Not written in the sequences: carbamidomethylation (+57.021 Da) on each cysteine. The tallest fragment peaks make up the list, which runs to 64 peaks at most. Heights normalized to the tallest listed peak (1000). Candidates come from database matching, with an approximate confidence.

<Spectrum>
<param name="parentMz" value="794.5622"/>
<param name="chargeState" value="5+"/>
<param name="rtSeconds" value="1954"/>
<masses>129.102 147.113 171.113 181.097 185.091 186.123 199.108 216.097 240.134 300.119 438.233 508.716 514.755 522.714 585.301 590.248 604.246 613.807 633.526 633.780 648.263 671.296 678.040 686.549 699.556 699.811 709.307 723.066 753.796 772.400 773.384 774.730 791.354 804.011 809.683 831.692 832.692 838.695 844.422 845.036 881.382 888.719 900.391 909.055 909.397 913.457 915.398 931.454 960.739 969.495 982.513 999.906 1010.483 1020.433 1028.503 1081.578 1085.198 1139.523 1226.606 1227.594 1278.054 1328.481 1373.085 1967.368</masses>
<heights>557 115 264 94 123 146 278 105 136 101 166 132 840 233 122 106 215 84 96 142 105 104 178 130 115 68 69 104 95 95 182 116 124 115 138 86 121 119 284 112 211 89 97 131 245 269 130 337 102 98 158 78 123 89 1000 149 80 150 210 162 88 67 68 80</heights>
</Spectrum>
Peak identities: y1-H2O at 129.102; y1 at 147.113; int(TP-CO) at 171.113; int(TP-H2O) at 181.097; int(PS) at 185.091; y2-H2O at 186.123; int(TP) at 199.108; int(SQ) at 216.097; y4 at 438.233; y10²⁺ at 514.755; b10²⁺ at 522.714; y5 at 585.301; y12²⁺ at 613.807; b19³⁺ at 709.307; b14-H2O²⁺ at 753.796; y7 at 773.384; b22³⁺ at 809.683; b23³⁺ at 838.695; y8 at 844.422; b24³⁺ at 881.382; y9 at 931.454; y10-H2O at 1010.483; y10 at 1028.503; y12 at 1226.606
Match: DSGKSEESSHYSTEKESEKTAESQTPTPSATSFFSGK 0.90
Modified residues: none; Calculated monoisotopic mass: 3967.7719 Da; Mass error: +0.7 ppm; Source protein: Double-stranded RNA-specific adenosine deaminase (ADAR, P55265); Location: 577-613; Precursor neutral mass: 3967.775 Da; Order taken from the database: D1-H10, Y11-K19, T20-E22, P26-T27, T31-S32, F34-G36

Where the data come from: Species: Homo sapiens. The proteins were cleaved with trypsin. The fragments were produced by HCD.